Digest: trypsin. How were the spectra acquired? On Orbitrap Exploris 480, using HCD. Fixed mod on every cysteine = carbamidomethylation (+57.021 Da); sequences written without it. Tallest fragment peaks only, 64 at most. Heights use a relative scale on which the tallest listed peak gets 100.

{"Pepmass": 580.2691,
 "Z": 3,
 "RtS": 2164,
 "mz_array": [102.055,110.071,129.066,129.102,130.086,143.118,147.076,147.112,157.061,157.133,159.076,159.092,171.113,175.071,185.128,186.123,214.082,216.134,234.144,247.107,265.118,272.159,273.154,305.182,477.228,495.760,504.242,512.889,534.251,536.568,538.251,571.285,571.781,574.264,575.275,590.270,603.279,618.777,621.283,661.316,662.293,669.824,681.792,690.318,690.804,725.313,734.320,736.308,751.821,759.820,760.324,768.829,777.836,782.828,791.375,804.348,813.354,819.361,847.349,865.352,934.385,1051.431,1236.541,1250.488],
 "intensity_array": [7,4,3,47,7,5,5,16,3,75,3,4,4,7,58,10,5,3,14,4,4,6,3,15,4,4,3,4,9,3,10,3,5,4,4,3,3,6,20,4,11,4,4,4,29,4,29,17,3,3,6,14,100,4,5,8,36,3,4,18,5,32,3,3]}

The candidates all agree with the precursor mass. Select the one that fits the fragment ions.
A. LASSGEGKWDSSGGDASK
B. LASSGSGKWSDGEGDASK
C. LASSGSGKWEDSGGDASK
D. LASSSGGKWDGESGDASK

Final answer: C, LASSGSGKWEDSGGDASK.

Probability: 0.99
Peak assignments: 102.055 Imm-E; 129.102 y(1)-H2O; 130.086 y(1)-NH3; 147.076 int SS-CO; 147.112 y(1); 157.061 int SS-H2O; 157.133 a(2); 159.076 int AS; 159.092 Imm-W; 175.071 int SS; 185.128 b(2); 186.123 int GK; 216.134 y(2)-H2O; 234.144 y(2); 272.159 b(3); 273.154 int SGK; 305.182 y(3); 477.228 y(5); 534.251 y(6); 574.264 prec-H2O^3; 590.270 y(11)^2; 603.279 b(12)^2; 618.777 y(12)^2; 621.283 y(7); 662.293 y(13)^2; 681.792 y(14)-H2O^2; 690.804 y(14)^2; 725.313 y(15)-H2O^2; 734.320 y(15)^2; 736.308 y(8); 768.829 y(16)-H2O^2; 777.836 y(16)^2; 804.348 y(17)-H2O^2; 813.354 y(17)^2; 847.349 y(9)-H2O; 865.352 y(9); 1051.431 y(10); 1236.541 y(12)